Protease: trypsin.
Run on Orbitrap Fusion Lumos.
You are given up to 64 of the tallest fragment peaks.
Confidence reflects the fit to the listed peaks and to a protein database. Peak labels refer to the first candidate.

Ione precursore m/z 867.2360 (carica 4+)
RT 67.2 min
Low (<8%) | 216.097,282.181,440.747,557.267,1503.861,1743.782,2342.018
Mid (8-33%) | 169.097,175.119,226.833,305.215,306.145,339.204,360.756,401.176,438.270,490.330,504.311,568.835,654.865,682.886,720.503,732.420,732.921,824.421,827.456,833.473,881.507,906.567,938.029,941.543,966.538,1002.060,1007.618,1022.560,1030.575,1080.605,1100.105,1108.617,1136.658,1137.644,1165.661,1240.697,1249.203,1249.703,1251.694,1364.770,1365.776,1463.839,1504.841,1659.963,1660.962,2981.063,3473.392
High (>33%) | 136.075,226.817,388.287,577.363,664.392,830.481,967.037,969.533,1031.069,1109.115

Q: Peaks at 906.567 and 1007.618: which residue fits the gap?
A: The gap comes to 101.051. The residue that fits is threonine (T), residue mass 101.048.

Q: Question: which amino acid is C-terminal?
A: R (arginine).

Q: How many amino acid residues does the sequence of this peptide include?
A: It has 29 residues.

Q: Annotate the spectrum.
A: {"136.08": "imm(Y)", "169.10": "internal PA", "175.12": "y1+", "216.10": "internal NT", "282.18": "internal PAI", "305.22": "tag ion", "306.15": "b3+", "339.20": "internal PAIG", "360.76": "y3++", "438.27": "internal PAIGV", "490.33": "internal GK(tmtpro)", "504.31": "y6++", "568.84": "y7++", "577.36": "internal SGK(tmtpro)", "664.39": "internal SSGK(tmtpro)", "682.89": "y9++", "720.50": "y3+", "732.42": "b13++", "732.92": "b13++ isotope", "830.48": "y12++", "906.57": "y5+", "938.03": "y14++", "941.54": "a7+", "966.54": "y15++", "967.04": "y15++ isotope", "969.53": "b7+", "1002.06": "b19++", "1007.62": "y6+", "1030.58": "y17++", "1031.07": "y17++ isotope", "1100.11": "y19-NH3++", "1108.62": "y19++", "1109.12": "y19++ isotope", "1136.66": "y7+", "1240.70": "y22-NH3++", "1249.20": "y22++", "1249.70": "y22++ isotope", "1251.69": "y8+", "1364.77": "y9+", "1365.78": "y9+ isotope", "1463.84": "b13+", "1659.96": "y12+", "1660.96": "y12+ isotope"}

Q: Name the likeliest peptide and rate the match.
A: {"AAYSSGK(tmtpro)PAIGVGAGNTPVVIDETADIK(tmtpro)R": "high"}

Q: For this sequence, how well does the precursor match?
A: The m/z calculates to 867.2354, so the error is +0.7 ppm.

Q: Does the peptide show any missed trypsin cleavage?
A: 1, after K28.

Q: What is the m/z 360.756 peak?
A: That peak, m/z 360.756, is y3++: the last 3 residues (IKR), charge 2+.